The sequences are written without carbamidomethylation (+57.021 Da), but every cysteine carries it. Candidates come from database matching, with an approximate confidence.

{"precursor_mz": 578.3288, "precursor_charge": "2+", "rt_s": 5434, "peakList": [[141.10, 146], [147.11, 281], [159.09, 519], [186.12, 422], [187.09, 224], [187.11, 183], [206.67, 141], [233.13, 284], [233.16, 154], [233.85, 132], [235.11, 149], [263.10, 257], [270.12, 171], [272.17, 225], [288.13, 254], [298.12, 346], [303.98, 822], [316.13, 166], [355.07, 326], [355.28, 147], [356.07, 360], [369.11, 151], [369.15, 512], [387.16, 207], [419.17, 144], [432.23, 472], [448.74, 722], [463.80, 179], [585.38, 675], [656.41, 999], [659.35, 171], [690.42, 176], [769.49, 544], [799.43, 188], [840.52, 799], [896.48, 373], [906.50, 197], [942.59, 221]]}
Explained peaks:
| m/z | ion |
|---|---|
| 159.09 | imm. W |
| 272.17 | y2 |
| 288.13 | a2 |
| 298.12 | b2-H2O |
| 316.13 | b2 |
| 369.15 | b3-H2O |
| 387.16 | b3 |
| 656.41 | y6 |
| 769.49 | y7 |
| 840.52 | y8 |
Assignment: EWALATVIPR (99%)
Mods: none | Molecular formula: C54H86N14O14 | Calculated monoisotopic mass: 1154.6448 Da | Precursor error: -1.5 ppm | Share of listed intensity explained: 37% | Bond coverage: 4 of 9 | Protein: Phosphatase PP2A regulatory subunit A/Splicing factor 3B subunit 1-like HEAT repeat domain-containing protein (LOC132344360, A0AAA9T9R0) | Protein's organism: Bos taurus | Order not shown by the fragments: E1-W2, A5-I8, P9-R10

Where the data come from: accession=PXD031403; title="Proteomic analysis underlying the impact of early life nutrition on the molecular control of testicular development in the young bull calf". Sample from Bos taurus. The peptides come from proteins digested with trypsin. MS/MS on Q Exactive, fragmentation by HCD.